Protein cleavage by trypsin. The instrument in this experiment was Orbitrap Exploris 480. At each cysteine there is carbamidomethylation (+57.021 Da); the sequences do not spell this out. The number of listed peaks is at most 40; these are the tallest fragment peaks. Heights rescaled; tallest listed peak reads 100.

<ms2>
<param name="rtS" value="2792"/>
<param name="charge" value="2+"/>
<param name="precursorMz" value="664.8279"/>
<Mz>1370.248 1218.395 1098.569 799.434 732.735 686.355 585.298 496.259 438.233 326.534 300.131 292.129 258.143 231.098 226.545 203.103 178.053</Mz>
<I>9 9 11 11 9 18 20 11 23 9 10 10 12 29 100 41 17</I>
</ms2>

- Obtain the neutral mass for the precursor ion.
  1327.641 Da, from (m/z − 1.00728) × 2.

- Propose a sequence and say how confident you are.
    TENNALTFYQK (prob. 0.99)

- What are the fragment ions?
  a2: 203.103
b2: 231.098
y3: 438.233
y4: 585.298
y5: 686.355
y2-NH3: 258.143
y6: 799.434
y9: 1098.569
internal YQ: 292.129
internal NNA: 300.131

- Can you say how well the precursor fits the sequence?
  Against the calculated m/z of 664.8277, the error is +0.3 ppm.

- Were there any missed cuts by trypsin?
  None.

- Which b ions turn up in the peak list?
  b2.

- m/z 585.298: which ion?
  m/z 585.298 is due to y4, that is, the last 4 residues (FYQK), charge 1+.